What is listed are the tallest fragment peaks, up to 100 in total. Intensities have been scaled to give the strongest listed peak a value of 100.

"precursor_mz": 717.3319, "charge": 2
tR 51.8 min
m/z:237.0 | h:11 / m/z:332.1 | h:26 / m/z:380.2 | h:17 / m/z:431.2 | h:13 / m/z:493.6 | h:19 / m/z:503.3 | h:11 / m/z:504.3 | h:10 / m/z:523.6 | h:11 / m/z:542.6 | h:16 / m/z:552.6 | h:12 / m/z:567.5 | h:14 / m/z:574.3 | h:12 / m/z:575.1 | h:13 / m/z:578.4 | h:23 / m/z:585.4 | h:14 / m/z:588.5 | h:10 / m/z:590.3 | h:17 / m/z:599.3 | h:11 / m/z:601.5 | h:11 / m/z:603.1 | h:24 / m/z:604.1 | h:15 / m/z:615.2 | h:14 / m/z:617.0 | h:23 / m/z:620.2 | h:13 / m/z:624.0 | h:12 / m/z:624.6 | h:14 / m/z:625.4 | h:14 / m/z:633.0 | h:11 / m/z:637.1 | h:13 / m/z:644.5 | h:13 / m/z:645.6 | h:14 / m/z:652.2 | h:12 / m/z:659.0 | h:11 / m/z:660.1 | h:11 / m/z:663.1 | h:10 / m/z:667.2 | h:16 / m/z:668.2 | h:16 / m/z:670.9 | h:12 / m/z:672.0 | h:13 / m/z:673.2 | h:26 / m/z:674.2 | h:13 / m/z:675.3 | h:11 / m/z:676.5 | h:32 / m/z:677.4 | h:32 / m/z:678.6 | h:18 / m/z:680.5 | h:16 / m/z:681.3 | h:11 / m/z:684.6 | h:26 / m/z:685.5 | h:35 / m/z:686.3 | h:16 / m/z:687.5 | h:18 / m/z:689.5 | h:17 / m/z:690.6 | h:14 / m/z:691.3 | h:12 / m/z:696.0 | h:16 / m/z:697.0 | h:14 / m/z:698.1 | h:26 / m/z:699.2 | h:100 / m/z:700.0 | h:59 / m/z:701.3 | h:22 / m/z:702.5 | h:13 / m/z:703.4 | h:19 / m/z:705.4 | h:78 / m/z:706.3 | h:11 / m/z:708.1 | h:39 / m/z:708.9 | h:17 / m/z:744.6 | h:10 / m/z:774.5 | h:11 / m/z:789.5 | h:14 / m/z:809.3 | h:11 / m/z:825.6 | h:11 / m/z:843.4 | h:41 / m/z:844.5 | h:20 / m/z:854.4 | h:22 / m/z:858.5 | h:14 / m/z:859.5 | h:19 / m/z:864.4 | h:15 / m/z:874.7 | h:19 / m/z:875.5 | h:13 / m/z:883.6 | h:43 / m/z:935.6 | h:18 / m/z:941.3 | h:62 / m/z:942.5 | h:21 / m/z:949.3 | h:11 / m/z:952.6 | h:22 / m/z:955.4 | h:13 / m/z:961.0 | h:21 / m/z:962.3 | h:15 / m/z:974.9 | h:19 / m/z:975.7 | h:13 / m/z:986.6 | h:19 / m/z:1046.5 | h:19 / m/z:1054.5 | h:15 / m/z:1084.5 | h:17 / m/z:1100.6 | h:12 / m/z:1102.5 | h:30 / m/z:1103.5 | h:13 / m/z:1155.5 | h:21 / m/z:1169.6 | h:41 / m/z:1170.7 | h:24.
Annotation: 237.0 (a2); 332.1 (y3); 380.2 (b3); 431.2 (y4); 585.4 (y10^2+); 691.3 (b6-H2O); 708.1 (precursor-H2O^2+); 854.4 (y7); 941.3 (y8); 942.5 (y8 M+1); 1054.5 (y9); 1084.5 (b9-H2O); 1102.5 (b9); 1103.5 (b9 M+1); 1155.5 (b10-H2O); 1169.6 (y10); 1170.7 (y10 M+1)
Matches:
- TYDLSEMYVANK | possible, 50%
- TYDLSEM[Oxidation]FVANK | unlikely, 30%
Different peptides fit this precursor.
Neutral mass: 1432.649 Da

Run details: Proteolytic enzyme: trypsin. Instrument: LTQ Orbitrap Velos (fragmentation by CID). Fragment tolerance: 0.5 m/z.